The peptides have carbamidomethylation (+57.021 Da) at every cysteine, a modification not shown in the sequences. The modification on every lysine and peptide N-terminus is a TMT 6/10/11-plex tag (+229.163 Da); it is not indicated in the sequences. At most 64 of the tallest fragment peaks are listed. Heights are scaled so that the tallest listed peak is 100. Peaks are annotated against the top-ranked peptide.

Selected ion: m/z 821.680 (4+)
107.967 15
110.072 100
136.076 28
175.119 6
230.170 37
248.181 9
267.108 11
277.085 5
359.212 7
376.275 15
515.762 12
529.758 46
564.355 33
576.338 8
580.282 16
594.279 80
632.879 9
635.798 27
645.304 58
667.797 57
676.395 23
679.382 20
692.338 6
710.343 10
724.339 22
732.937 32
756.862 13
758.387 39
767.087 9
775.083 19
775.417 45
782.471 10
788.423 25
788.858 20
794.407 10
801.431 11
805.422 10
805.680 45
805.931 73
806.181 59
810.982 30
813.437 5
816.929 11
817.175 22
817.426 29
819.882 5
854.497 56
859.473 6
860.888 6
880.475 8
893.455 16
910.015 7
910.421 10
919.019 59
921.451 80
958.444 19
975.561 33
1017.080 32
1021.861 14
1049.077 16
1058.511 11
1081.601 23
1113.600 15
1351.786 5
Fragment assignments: imm. H (110.072) | b6 (921.451) | b8(2+) (594.279) | p-CH4SO(4+) M+1 (805.931) | p-CH4SO(4+) M+2 (806.181) | y13(2+) (919.019) | b4 (645.304) | b9(2+) (667.797) | y12(2+) (854.497) | b7(2+) (529.758) | p-CH4SO(4+) (805.680) | b5 (758.387) | cleaved tag (230.170) | y3 (564.355) | y14(2+) (975.561) | y9(2+) (732.937) | y15-CH4SO(2+) (1017.080) | y11(2+) (810.982) | p-NH3(4+) (817.426) | imm. Y (136.076) | y17(3+) (788.423) | y8(2+) (676.395) | y16-CH4SO(2+) (1081.601) | p-H2O(4+) (817.175) | b10(2+) (724.339) | y4 (679.382) | b11(2+) (788.858) | b15-NH3(2+) (958.444) | a6 (893.455) | y15(2+) (1049.077) | y1 (376.275) | y16(2+) (1113.600) | b7 (1058.511) | int. HE (267.108) | y5 (794.407) | y10(2+) (782.471) | b14(2+) (910.421) | y7(2+) (632.879) | y6(2+) (576.338) | y19(3+) (880.475) | y13-H2O(2+) (910.015) | b1 (359.212) | b13(2+) (860.888) | int. EM[+15.9949] (277.085) | y8 (1351.786)
Rank 1: EGNDLYHEM[+15.9949]IESGVISLKDDTSK [near certain, 99%]
Modified residues: oxidation on M9 | Molecular formula: C133[13C]12H234N31[15N]3O49S | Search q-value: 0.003 | Protein match: ATP synthase subunit beta (ATPase, A0AAF0Z413) | Precursor neutral mass: 3282.691 Da | Order taken from the database: G2-D4, T21-S22

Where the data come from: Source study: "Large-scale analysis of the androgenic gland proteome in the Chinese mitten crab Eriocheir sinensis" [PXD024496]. The material is from Eriocheir sinensis. Sample conditions: material: androgenic gland. The proteins were cleaved with trypsin. These are HCD spectra acquired on Q Exactive HF.